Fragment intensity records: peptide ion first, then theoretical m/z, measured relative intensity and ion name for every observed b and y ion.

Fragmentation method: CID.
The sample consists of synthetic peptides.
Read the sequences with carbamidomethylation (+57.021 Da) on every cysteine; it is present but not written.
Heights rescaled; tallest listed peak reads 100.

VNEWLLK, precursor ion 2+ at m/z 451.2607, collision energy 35
147.113 12 y(1)
214.119 28 b(2)
260.197 20 y(2)
343.161 9 b(3)
373.281 10 y(3)
401.727 3 y(6)^2
529.241 3 b(4)
559.360 23 y(4)
642.325 9 b(5)
688.403 100 y(5)
755.409 16 b(6)
802.446 49 y(6)

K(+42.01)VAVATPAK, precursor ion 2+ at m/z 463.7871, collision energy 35
147.113 2 y(1)
218.150 1 y(2)
244.147 2 y(5)^2
270.181 36 b(2)
293.682 2 y(6)^2
315.203 15 y(3)
329.200 2 y(7)^2
341.218 25 b(3)
355.216 1 b(7)^2
378.734 12 y(8)^2
390.734 2 b(8)^2
416.250 26 y(4)
440.287 26 b(4)
487.287 38 y(5)
511.324 14 b(5)
586.356 53 y(6)
612.372 6 b(6)
657.393 82 y(7)
709.424 1 b(7)
756.461 100 y(8)
780.461 5 b(8)

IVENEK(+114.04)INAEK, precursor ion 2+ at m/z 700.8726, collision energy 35
213.160 13 b(2)
276.155 11 y(2)
342.202 15 b(3)
347.193 17 y(3)
408.732 1 y(6)^2
414.217 1 b(6)^2
456.245 9 b(4)
461.235 73 y(4)
470.759 5 b(7)^2
473.254 5 y(7)^2
527.780 6 b(8)^2
530.275 16 y(8)^2
563.299 8 b(9)^2
574.320 50 y(5)
585.288 19 b(5)
594.796 100 y(9)^2
627.820 11 b(10)^2
644.331 72 y(10)^2
816.457 41 y(6)
827.426 25 b(6)
940.510 48 b(7)
945.500 22 y(7)
1054.553 13 b(8)
1059.543 49 y(8)
1125.590 10 b(9)
1188.585 55 y(9)
1254.632 28 b(10)
1287.654 3 y(10)

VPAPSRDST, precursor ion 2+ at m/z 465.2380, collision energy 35
197.128 5 b(2)
268.166 4 b(3)
367.177 4 y(7)^2
415.704 100 y(8)^2
662.310 16 y(6)
733.348 16 y(7)
830.400 5 y(8)

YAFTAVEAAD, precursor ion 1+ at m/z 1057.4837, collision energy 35
382.176 1 b(3)
554.261 3 b(5)
653.329 12 b(6)
676.315 3 y(7)
782.372 17 b(7)
823.383 6 y(8)
853.409 38 b(8)
894.420 1 y(9)
924.446 100 b(9)

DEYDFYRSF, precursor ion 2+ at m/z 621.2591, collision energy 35
245.077 55 b(2)
253.118 39 y(2)
408.140 23 b(3)
409.219 67 y(3)
417.693 1 y(6)^2
495.204 12 b(7)^2
499.224 37 y(7)^2
523.167 40 b(4)
538.720 20 b(8)^2
563.746 4 y(8)^2
572.283 90 y(4)
670.235 53 b(5)
719.351 56 y(5)
833.299 34 b(6)
834.378 100 y(6)
989.400 65 b(7)
997.441 89 y(7)
1076.432 24 b(8)

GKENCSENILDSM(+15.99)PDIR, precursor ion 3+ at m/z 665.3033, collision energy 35
202.119 1 y(3)^2
215.108 8 b(4)^2
250.645 1 y(4)^2
288.203 21 y(2)
295.124 1 b(5)^2
315.166 7 b(3)
367.679 6 y(6)^2
403.230 4 y(3)
425.192 2 y(7)^2
429.209 2 b(4)
460.182 2 b(8)^2
481.734 12 y(8)^2
500.283 100 y(4)
516.724 26 b(9)^2
538.276 2 y(9)^2
573.266 31 b(10)^2
589.240 5 b(5)
595.298 6 y(10)^2
630.780 34 b(11)^2
647.318 66 y(5)
659.819 5 y(11)^2
674.296 6 b(12)^2
676.272 5 b(6)
703.335 6 y(12)^2
734.350 25 y(6)
747.814 69 b(13)^2
783.350 2 y(13)^2
805.315 7 b(7)
840.372 34 y(14)^2
849.377 68 y(7)
853.853 15 b(15)^2
904.893 4 y(15)^2
910.396 7 b(16)^2
919.357 2 b(8)
962.461 39 y(8)
1032.442 13 b(9)
1075.545 2 y(9)
1145.526 4 b(10)
1260.552 2 b(11)
1347.584 1 b(12)
1405.663 2 y(12)

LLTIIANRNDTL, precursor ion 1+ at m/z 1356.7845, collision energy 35
554.391 1 b(5)
803.401 1 y(7)
895.572 5 b(8)
916.485 1 y(8)
1009.615 3 b(9)
1029.569 1 y(9)
1124.642 100 b(10)
1225.690 6 b(11)
1243.700 23 y(11)

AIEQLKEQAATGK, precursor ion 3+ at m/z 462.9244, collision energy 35
185.128 7 b(2)
314.171 2 b(3)
342.208 1 b(6)^2
352.682 1 y(7)^2
376.219 3 y(4)
406.729 1 b(7)^2
416.730 7 y(8)^2
442.230 2 b(4)
447.256 3 y(5)
473.272 5 y(9)^2
506.277 2 b(9)^2
537.301 11 y(10)^2
555.314 4 b(5)
601.822 100 y(11)^2
658.364 2 y(12)^2
704.357 1 y(7)

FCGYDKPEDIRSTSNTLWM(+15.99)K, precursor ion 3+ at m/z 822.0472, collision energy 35
294.148 2 y(2)
308.106 2 b(2)
365.128 2 b(3)
480.228 3 y(3)
528.191 3 b(4)
542.261 2 y(9)^2
556.721 1 b(9)^2
593.312 3 y(4)
613.263 2 b(10)^2
620.311 2 y(10)^2
643.218 9 b(5)
676.853 100 y(11)^2
691.314 6 b(11)^2
694.359 3 y(5)
734.367 5 y(12)^2
734.830 4 b(12)^2
771.313 6 b(6)
785.354 12 b(13)^2
798.888 6 y(13)^2
808.402 4 y(6)
847.414 11 y(14)^2
885.891 2 b(15)^2
895.434 2 y(7)
911.462 13 y(15)^2
936.415 3 b(16)^2
968.975 6 y(16)^2
992.957 13 b(17)^2
996.482 2 y(8)
997.408 2 b(8)
1050.507 3 y(17)^2
1079.018 22 y(18)^2
1083.514 4 y(9)
1085.997 10 b(18)^2
1112.435 52 b(9)
1159.033 2 y(19)^2
1159.514 5 b(19)^2
1352.699 1 y(11)

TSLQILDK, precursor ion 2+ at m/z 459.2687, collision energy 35
147.113 5 y(1)
189.087 27 b(2)
244.658 2 y(4)^2
262.140 23 y(2)
302.171 3 b(3)
365.229 20 y(6)^2
375.224 15 y(3)
408.745 3 y(7)^2
430.230 16 b(4)
488.308 22 y(4)
543.314 9 b(5)
616.366 43 y(5)
656.398 15 b(6)
729.451 100 y(6)
771.425 12 b(7)
816.483 11 y(7)

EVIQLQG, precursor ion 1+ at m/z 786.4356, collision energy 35
229.118 2 b(2)
317.182 5 y(3)
342.202 12 b(3)
445.241 15 y(4)
470.261 38 b(4)
558.325 43 y(5)
583.345 100 b(5)
657.393 3 y(6)
711.404 96 b(6)